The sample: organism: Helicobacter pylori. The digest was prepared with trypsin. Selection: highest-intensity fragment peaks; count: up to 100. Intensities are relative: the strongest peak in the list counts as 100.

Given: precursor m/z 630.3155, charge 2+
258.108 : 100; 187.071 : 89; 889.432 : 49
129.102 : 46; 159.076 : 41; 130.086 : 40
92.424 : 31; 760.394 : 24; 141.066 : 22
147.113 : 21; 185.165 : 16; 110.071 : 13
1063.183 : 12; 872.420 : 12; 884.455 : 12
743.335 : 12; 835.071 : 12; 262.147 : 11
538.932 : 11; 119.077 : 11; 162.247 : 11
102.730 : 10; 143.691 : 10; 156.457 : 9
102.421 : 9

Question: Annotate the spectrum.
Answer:
* 147.113 = y1 +K
* 760.394 = y6
* 889.432 = y7 +E
* 187.071 = b1 +(cam)-E
* 258.108 = b2 +A
* 884.455 = b7
* 129.102 = y1-H2O
* 130.086 = y1-NH3
* 872.420 = y7-NH3
* 159.076 = a1

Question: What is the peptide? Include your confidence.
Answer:
#1 (cam)-EALELRDNDK (confidence 85%)

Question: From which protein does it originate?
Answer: Enolase (eno, P48285, Helicobacter pylori), residues 47 to 56.

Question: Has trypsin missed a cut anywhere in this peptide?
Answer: Missed sites: 1, after R6.

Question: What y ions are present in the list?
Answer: y1, y6 and y7.

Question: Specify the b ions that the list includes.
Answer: b1, b2 and b7.